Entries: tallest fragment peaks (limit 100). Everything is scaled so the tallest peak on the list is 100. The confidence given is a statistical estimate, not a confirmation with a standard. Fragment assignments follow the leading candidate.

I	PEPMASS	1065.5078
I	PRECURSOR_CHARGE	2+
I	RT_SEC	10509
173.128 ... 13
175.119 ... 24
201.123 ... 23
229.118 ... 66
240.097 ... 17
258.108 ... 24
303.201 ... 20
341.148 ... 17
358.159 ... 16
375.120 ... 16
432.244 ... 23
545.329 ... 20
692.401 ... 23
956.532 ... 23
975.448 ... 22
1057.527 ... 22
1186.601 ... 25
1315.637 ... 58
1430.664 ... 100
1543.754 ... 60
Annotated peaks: 303.201 y3 +GVK, 432.244 y4 +E, 545.329 y5 +L, 692.401 y6 +F, 1186.601 y10, 1315.637 y11 +E, 1430.664 y12 +D, 1543.754 y13 +L, 229.118 b2 +VE, 358.159 b3 +E, 201.123 a2, 240.097 internal EQ-H2O, 258.108 internal EQ
Proposed sequence: VEEQTLDEETYTFLEGVK
Posterior probability: 99%
Next best: nothing close
PTMs: none; Chemical formula: C94H144N20O36; Precursor mass error: -2.0 ppm; Bond coverage: 10 of 17; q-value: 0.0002

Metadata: The sample: organism: marine phytoplankton community (marine metagenome); material: seawater particulate biomass on GFF filter; setting: coastal Antarctic surface ocean, shipboard incubation. The digest was prepared with trypsin. Note that the instrument was Orbitrap Fusion.